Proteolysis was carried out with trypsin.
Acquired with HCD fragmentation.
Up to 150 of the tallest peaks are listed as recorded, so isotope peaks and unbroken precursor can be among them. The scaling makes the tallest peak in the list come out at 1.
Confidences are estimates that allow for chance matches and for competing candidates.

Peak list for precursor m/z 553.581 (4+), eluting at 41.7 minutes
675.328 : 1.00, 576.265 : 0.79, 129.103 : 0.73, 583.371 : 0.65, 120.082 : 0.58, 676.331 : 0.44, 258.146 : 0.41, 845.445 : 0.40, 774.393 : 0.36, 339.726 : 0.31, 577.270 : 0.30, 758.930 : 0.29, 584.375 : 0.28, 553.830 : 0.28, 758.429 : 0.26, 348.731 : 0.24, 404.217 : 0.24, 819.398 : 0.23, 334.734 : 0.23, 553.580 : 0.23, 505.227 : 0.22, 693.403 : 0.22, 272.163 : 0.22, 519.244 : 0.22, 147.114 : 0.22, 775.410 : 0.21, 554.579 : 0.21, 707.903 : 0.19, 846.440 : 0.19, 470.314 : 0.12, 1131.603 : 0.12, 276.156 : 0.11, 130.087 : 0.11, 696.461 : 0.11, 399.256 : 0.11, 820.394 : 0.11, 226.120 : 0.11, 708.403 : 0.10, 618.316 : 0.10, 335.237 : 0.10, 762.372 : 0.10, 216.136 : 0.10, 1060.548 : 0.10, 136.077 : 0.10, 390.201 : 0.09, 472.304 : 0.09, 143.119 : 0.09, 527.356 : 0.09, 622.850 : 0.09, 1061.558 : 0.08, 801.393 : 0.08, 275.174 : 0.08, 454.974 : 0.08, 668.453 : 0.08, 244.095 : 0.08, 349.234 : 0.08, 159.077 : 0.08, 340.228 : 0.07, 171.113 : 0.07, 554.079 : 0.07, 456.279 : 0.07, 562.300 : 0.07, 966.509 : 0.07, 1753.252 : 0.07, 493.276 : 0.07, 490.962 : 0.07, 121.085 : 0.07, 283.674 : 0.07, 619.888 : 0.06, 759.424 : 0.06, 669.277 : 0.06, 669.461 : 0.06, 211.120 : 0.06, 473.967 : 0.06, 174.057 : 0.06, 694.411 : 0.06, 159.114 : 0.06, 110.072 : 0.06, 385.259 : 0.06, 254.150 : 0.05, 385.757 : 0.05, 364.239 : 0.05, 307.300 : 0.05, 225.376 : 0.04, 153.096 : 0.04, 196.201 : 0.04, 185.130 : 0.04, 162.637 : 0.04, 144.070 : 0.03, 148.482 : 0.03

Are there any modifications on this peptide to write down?
No, there is none to report.

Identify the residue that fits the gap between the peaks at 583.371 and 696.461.
Observed difference: 113.090. Matching residue: leucine or isoleucine (L/I). Residue mass: 113.084.

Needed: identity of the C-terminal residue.
Lysine, K.

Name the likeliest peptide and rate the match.
ARLNKITGLLASKAVGVDGAEK (prob. 99%)

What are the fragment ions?
129.10 y(1)-H2O, 130.09 y(1)-NH3, 143.12 int. GL-CO, 147.11 y(1), 159.08 int. TG, 171.11 int. GL, 185.13 int. LA, 211.12 b(2)-NH3, 216.14 int. SK, 244.10 int. DGA, 254.15 int. ITG-H2O, 258.15 y(2)-H2O, 272.16 int. ITG, 276.16 y(2), 283.67 b(5)-NH3²⁺, 339.73 b(6)-H2O²⁺, 340.23 b(6)-H2O²⁺ 13C, 348.73 b(6)²⁺, 349.23 b(6)²⁺ 13C, 399.26 b(7)²⁺, 404.22 y(4), 519.24 y(5), 553.58 prec⁴⁺, 553.83 prec⁴⁺ 13C, 554.08 prec⁴⁺ 13C2, 583.37 b(5), 584.38 b(5) 13C, 618.32 y(6), 619.89 b(12)²⁺, 622.85 y(13)²⁺, 675.33 y(7), 676.33 y(7) 13C, 696.46 b(6), 707.90 y(15)²⁺, 708.40 y(15)²⁺ 13C, 758.43 y(16)²⁺, 758.93 y(16)²⁺ 13C, 774.39 y(8), 845.45 y(9), 1131.60 y(12)

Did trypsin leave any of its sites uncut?
The peptide has 3, after R2, K5 and K13.

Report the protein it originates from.
PHD finger protein 20-like protein 1 (PHF20L1, A8MW92), residues 276 to 297.

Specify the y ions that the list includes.
y1, y2, y4, y5, y6, y7, y8, y9, y12, y13, y15 and y16.